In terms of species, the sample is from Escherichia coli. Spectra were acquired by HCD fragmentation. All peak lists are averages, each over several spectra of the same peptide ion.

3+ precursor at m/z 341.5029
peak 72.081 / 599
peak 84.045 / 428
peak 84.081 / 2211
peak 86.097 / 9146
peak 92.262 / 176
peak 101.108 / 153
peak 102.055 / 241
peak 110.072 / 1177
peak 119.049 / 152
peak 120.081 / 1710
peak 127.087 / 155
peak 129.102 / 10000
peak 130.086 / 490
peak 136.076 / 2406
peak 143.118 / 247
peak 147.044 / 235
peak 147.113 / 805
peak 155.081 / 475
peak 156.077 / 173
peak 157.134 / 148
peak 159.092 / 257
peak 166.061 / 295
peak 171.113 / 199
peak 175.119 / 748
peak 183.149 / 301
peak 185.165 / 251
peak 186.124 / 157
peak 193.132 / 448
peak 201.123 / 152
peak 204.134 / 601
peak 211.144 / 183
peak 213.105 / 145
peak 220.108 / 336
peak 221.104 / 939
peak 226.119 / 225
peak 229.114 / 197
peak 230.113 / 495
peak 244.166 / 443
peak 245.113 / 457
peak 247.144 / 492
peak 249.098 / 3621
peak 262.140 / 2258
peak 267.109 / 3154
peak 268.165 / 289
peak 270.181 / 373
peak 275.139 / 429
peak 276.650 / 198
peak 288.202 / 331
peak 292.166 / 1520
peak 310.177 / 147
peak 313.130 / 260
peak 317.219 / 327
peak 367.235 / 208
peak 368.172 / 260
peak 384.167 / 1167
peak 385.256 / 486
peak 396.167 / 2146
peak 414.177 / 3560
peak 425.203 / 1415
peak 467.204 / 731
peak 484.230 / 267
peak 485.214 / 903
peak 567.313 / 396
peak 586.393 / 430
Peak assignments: {"L/I immonium": 86.097, "b2-H2O": 249.098, "b3": 414.177, "b2": 267.109, "Y immonium": 136.076, "y2": 262.140, "K-NH3 immonium": 84.081, "b3-H2O": 396.167, "F immonium": 120.081, "int. YK": 292.166, "y3": 425.203, "H immonium": 110.072, "b4": 485.214, "b4-H2O": 467.204, "y2-NH3": 245.113, "E-H2O immonium": 84.045, "a1": 102.055, "K immonium": 101.108, "y3 2+": 213.105}
Top hit: EHFAIYKD (confidence 99%)
Chemical formula: C48H67N11O14; Monoisotopic mass: 1021.4869 Da; Share of listed intensity explained: 59%; Bond coverage: 5 of 7; From protein: Ribosomal protein uL3 glutamine methyltransferase (prmB, P39199); Location: 303-310